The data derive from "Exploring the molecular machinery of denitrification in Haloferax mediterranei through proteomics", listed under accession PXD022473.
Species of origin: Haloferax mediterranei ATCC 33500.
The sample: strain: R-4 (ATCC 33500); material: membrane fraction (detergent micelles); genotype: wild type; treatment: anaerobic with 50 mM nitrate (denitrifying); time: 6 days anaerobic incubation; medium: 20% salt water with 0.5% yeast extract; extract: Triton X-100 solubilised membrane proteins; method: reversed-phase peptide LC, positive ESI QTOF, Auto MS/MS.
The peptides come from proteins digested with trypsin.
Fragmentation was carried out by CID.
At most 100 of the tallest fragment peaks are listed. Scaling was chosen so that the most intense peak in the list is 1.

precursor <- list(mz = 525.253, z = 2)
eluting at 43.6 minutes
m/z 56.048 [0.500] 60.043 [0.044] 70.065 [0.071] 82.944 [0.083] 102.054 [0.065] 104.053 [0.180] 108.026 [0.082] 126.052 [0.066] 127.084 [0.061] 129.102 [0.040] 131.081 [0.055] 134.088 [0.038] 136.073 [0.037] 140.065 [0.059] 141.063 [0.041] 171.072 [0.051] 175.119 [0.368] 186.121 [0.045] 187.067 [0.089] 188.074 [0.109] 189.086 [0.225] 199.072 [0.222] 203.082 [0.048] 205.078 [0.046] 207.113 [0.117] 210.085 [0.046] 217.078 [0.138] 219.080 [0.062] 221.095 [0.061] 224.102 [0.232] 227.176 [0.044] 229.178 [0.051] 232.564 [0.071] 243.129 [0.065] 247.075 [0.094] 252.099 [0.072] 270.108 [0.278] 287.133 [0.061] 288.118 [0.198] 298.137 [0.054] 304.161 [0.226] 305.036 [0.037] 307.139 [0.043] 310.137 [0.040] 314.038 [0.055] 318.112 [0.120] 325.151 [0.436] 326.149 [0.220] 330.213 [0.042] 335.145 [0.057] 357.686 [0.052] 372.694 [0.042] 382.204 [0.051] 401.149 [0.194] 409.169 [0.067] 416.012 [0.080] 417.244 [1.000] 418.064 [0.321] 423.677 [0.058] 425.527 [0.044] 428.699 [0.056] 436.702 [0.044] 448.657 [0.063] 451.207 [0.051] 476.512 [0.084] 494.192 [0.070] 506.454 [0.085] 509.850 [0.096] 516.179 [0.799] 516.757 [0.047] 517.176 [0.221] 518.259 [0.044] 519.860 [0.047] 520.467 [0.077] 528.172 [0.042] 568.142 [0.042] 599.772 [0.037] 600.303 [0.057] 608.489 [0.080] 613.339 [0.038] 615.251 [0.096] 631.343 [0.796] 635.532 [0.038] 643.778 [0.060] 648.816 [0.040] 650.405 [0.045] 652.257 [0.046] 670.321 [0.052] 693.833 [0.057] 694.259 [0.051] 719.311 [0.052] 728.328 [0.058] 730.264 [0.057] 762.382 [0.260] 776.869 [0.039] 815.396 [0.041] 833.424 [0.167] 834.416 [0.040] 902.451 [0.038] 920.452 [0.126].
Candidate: ESAMDVIER (99%)
Mods: none; Elemental formula: C42H72N12O17S; Cleavages seen: 7 of 8; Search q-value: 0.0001; Source protein: Malate dehydrogenase (mdhA, I3R8Y0); Location: 210-218; Neutral mass: 1048.491 Da; Order not fixed by the main ion series: D5-V6
Assigned peaks: a1 = 102.054 | Imm-M = 104.053 | y1 = 175.119 | a2 = 189.086 | b2-H2O = 199.072 | b2 = 217.078 | internal-MD-CO = 219.080 | internal-MD = 247.075 | b3-H2O = 270.108 | y2-NH3 = 287.133 | b3 = 288.118 | y2 = 304.161 | internal-AMD = 318.112 | y6-H2O++ = 372.694 | b4-H2O = 401.149 | y3 = 417.244 | b5-H2O = 516.179 | y5-H2O = 613.339 | b6-H2O = 615.251 | y5 = 631.343 | b7-H2O = 728.328 | y6 = 762.382 | y7-H2O = 815.396 | y7 = 833.424 | y8-H2O = 902.451 | y8 = 920.452